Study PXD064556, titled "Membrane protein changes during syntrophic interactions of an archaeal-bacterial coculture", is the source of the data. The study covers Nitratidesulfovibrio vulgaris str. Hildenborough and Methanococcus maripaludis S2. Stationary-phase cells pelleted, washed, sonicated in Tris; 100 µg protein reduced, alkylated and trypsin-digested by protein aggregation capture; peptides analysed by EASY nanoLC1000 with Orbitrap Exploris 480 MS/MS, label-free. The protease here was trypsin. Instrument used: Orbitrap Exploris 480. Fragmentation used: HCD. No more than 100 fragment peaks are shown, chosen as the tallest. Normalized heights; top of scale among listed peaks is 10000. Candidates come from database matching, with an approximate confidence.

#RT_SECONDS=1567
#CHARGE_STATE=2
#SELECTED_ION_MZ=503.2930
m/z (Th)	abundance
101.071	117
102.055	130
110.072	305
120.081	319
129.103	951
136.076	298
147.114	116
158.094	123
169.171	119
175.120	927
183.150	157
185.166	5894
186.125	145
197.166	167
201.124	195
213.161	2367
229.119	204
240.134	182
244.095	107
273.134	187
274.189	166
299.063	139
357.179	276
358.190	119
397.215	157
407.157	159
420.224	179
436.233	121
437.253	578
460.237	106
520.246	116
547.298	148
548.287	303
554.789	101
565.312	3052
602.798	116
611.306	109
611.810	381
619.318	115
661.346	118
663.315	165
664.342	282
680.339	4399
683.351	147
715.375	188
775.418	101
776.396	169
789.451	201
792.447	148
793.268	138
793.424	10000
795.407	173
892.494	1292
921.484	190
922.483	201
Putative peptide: LVIDQYVR (prob. 0.99)
Molecular formula: C46H76N12O13 | Precursor error: +5.9 ppm | Explained intensity: 85% | Backbone bonds with an ion: 7 of 7 | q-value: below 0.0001 | Protein's organism: Nitratidesulfovibrio vulgaris | Measured neutral mass: 1004.571 Da
Fragment annotation: 101.071 [imm(Q)], 136.076 [imm(Y)], 158.094 [y1-NH3], 175.120 [y1], 185.166 [a2], 201.124 [int. ID-CO], 213.161 [b2], 229.119 [int. ID], 244.095 [int. DQ], 274.189 [y2], 357.179 [int. IDQ], 397.215 [y6++], 407.157 [int. DQY], 420.224 [y3-NH3], 437.253 [y3], 520.246 [int. IDQY], 547.298 [y4-H2O], 548.287 [y4-NH3], 565.312 [y4], 663.315 [y5-NH3], 680.339 [y5], 715.375 [b6-NH3], 775.418 [y6-H2O], 776.396 [y6-NH3], 793.424 [y6], 892.494 [y7]